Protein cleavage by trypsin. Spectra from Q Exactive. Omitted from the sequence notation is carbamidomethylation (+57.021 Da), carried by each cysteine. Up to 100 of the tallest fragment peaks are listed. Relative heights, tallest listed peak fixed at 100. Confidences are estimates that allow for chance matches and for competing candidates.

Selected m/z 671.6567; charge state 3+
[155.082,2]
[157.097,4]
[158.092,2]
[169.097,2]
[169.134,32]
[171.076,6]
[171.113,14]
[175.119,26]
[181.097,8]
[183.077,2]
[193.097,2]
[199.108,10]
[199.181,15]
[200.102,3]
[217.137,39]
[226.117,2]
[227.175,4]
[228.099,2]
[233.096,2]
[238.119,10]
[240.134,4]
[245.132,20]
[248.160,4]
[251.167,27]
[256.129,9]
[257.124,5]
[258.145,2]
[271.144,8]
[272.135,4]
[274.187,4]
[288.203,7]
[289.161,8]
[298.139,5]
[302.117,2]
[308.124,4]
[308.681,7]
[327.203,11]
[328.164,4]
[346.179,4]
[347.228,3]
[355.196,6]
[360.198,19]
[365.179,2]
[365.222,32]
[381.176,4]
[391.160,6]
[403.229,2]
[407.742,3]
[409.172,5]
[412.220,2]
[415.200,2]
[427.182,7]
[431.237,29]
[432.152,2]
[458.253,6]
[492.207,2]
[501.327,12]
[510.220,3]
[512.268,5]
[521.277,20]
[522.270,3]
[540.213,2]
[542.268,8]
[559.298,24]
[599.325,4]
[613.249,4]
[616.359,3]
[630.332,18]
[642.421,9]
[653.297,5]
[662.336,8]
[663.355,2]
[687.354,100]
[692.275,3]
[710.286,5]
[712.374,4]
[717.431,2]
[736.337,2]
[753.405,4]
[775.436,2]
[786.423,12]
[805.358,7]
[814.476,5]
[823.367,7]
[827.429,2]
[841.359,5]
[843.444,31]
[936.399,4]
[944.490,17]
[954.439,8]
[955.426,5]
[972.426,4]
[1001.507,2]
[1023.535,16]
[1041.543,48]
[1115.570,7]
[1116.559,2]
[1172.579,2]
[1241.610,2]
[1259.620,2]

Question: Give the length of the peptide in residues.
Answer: Residue count: 20.

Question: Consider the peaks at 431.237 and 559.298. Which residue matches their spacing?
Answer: It works out to 128.061, which fits glutamine (Q) (residue mass 128.059).

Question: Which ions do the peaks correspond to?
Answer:
* 175.119 = y1 +R
* 289.161 = y2 +N
* 360.198 = y3 +A
* 431.237 = y4 +A
* 559.298 = y5 +Q
* 630.332 = y6 +A
* 687.354 = y7 +G
* 786.423 = y8 +V
* 843.444 = y9 +G
* 944.490 = y10 +T
* 1041.543 = y11 +P
* 521.277 = y11^2+
* 1172.579 = y12 +M
* 1259.620 = y13 +S
* 245.132 = b2 +IM
* 346.179 = b3 +T
* 653.297 = b6 +SGY
* 972.426 = b9 +TSM
* 158.092 = y1-17
* 272.135 = y2-17
* 542.268 = y5-17
* 1023.535 = y11-18
* 512.268 = y11-18^2+
* 1241.610 = y13-18
* 415.200 = b4-18
* 736.337 = b7-18
* 823.367 = b8-18
* 217.137 = a2
* 157.097 = int(GV)
* 171.113 = int(PT-28)
* 181.097 = int(PT-18)
* 199.108 = int(PT)
* 200.102 = int(AQ)
* 233.096 = int(MT)
* 238.119 = int(PTG-18)
* 240.134 = int(TGV-18)
* 256.129 = int(PTG)
* 257.124 = int(GAQ)
* 258.145 = int(TGV)
* 308.124 = int(SGY)
* 328.164 = int(GAQA)
* 355.196 = int(PTGV)
* 409.172 = int(TSGY)
* 412.220 = int(PTGVG)

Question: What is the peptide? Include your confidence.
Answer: IMTSGYTSMPTGVGAQAANR
Confidence: 99%

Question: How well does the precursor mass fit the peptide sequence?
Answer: The theoretical value, m/z 671.6558, yields a relative error of +1.4 ppm.

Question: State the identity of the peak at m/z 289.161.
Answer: The peak at m/z 289.161 comes from y2, that is, the last 2 residues (NR), charge 1+.